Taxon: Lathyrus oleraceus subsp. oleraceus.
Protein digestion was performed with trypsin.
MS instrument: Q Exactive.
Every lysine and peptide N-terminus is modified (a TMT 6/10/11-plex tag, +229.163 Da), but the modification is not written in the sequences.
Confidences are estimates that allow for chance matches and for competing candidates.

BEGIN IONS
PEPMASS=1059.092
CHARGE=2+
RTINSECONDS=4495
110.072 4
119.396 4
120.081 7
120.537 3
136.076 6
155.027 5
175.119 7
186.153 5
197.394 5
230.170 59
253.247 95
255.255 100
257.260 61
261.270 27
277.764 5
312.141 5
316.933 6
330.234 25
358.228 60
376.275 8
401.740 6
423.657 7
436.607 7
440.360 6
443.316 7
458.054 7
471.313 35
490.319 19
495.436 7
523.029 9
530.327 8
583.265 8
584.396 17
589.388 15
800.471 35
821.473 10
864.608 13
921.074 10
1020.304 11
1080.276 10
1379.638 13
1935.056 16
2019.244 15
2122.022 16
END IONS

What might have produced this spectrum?
QLLTDLEEVEEVNK
Probability correct: 0.99

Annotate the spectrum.
358.228 b1; 230.170 whole tag; 471.313 b2; 800.471 b5; 330.234 a1; 490.319 y2; 584.396 b3; 589.388 y3; 376.275 y1; 443.316 a2

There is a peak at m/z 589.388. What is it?
The annotation at m/z 589.388 is y3, which stands for the last 3 residues (VNK), charge 1+.

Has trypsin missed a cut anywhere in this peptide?
Missed sites: 0.

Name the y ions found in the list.
y1, y2 and y3.